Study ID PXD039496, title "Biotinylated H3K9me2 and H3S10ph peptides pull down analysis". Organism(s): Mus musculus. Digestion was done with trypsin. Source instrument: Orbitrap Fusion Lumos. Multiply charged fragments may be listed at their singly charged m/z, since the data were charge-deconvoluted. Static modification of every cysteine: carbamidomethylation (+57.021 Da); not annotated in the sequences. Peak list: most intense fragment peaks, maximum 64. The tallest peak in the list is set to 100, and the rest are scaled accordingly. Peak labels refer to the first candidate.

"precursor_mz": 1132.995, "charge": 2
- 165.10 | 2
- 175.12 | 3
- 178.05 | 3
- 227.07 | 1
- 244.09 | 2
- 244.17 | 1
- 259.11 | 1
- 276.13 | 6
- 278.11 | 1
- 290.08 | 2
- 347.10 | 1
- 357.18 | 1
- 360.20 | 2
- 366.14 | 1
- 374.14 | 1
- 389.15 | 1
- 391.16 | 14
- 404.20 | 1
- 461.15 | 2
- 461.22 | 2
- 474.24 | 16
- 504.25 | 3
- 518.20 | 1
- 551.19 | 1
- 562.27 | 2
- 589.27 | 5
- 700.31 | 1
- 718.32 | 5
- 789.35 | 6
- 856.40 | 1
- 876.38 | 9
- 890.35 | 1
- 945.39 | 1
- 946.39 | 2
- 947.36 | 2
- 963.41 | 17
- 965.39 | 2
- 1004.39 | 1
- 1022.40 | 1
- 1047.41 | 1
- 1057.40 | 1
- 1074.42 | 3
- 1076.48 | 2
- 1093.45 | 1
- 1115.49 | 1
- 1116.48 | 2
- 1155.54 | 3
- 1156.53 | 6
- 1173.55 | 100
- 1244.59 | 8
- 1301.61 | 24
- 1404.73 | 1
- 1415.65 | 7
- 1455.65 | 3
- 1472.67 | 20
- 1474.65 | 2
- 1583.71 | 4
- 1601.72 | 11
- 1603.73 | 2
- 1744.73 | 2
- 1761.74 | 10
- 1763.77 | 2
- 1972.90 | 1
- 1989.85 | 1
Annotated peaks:
- y1, 175.12
- int(QD), 244.09
- b2-NH3, 259.11
- b2, 276.13
- int(CE), 290.08
- int(CEG), 347.10
- int(QDL), 357.18
- y3, 360.20
- b3-NH3, 374.14
- int(DLC), 389.15
- b3, 391.16
- int(CEGN), 461.15
- y4, 474.24
- b4, 504.25
- y5, 589.27
- y6, 718.32
- y7, 789.35
- y8, 876.38
- y9-NH3, 946.39
- b8-NH3, 947.36
- y9, 963.41
- b10-H2O, 1074.42
- y11-H2O, 1155.54
- y11-NH3, 1156.53
- y11, 1173.55
- y12, 1244.59
- y13, 1301.61
- y14, 1415.65
- y15-NH3, 1455.65
- y15, 1472.67
- y16-H2O, 1583.71
- y16, 1601.72
- y17-NH3, 1744.73
- y17, 1761.74
- y19, 1989.85
Leading candidate: FQDLCEGNGAPLSSAEDNGQR
Est. probability: 99%
Alternatives: none
Modifications: only the fixed ones
Formula: C91H141N29O37S
Backbone bonds with an ion: 17 of 20
Taxon: Mus musculus
Precursor neutral mass: 2263.975 Da
Order not shown by the fragments: F1-Q2, P11-L12, G19-Q20